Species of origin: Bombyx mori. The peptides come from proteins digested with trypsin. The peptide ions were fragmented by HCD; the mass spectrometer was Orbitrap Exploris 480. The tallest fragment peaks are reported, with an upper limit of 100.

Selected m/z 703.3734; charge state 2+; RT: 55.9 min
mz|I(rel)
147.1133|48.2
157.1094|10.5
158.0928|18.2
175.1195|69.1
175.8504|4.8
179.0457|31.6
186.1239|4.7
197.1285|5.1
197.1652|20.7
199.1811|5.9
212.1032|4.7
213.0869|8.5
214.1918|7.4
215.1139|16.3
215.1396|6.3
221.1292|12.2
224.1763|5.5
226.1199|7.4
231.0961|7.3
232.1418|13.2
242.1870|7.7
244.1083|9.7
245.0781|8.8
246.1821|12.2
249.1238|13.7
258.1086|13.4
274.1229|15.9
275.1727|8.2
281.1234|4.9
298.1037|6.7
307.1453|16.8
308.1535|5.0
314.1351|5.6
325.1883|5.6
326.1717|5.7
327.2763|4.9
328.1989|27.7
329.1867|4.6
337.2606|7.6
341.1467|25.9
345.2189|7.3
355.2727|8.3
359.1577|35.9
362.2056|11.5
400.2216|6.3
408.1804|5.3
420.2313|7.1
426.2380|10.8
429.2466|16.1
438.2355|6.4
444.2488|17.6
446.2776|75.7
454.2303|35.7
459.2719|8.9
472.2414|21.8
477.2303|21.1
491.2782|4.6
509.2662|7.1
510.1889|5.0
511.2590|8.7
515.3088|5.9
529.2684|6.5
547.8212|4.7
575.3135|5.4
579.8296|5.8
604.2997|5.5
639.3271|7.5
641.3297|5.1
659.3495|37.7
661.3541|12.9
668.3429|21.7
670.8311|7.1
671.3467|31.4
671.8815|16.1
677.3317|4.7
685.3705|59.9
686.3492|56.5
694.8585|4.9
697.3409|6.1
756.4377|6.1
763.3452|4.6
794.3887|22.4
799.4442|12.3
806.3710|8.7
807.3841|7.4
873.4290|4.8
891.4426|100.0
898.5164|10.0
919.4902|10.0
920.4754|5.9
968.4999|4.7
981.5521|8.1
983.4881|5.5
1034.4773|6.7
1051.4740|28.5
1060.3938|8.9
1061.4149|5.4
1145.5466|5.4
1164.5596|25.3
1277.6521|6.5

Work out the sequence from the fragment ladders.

The precursor appears at m/z 703.3734 with charge 2+; its neutral mass is 1404.732 Da.

y series read C-terminus first; origin at water plus a proton (19.018):
y1 147.1133: +128.0955 = K
y? 275.1727: +128.0594 = a gap that could be Q, or A + G
y? 438.2355: +163.0628 = Y
y? 509.2662: +71.0307 = A
y? 697.3409: +188.0747 = a gap that could be G + M, or S + T
y? 794.3887: +97.0478 = P
y? 891.4426: +97.0539 = P
y? 1051.4740: +160.0314 = C(+57.02)
y? 1164.5596: +113.0856 = L/I
y? 1277.6521: +113.0925 = L/I
Spacing between the final y ion and MH+: 128.09 = K

b ions: N-terminus first, starting mass one proton (1.007):
b2 242.1870: +241.1797 = a gap that could be K + L/I
b3 355.2727: +113.0857 = L/I
b4 515.3088: +160.0361 = C(+57.02)
b? 968.4999: +453.1911 = unidentified residues

The steps fix KLLC(+57.02)PP<gap 188.0747>AY<gap 128.0594>K, where a mass stands for residues that they leave open. L = Leu or Ile.

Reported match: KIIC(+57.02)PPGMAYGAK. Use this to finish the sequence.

GM weighs 188.062, for the gap of 188.0747.
GA weighs 128.059, for the gap of 128.0594.
The whole peptide comes to 1404.726 Da, against 1404.732 measured.

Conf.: 0.99
Fragment assignments:
- 147.1133: y(1)
- 214.1918: a(2)
- 224.1763: b(2)-H2O
- 242.1870: b(2)
- 275.1727: y(3)
- 327.2763: a(3)
- 337.2606: b(3)-H2O
- 355.2727: b(3)
- 438.2355: y(4)
- 509.2662: y(5)
- 515.3088: b(4)
- 639.3271: y(12)^2
- 694.8585: prec-NH3^2
- 697.3409: y(7)
- 794.3887: y(8)
- 891.4426: y(9)
- 968.4999: b(9)
- 1051.4740: y(10)
- 1164.5596: y(11)
- 1277.6521: y(12)
Probably co-isolated: TFIM(+15.99)VKPDGVQR/2 at m/z 703.87, with y(1) 175.1195, b(2) 249.1238, y(4) 459.2719, y(6) 671.3467, y(7) 799.4442, y(8) 898.5164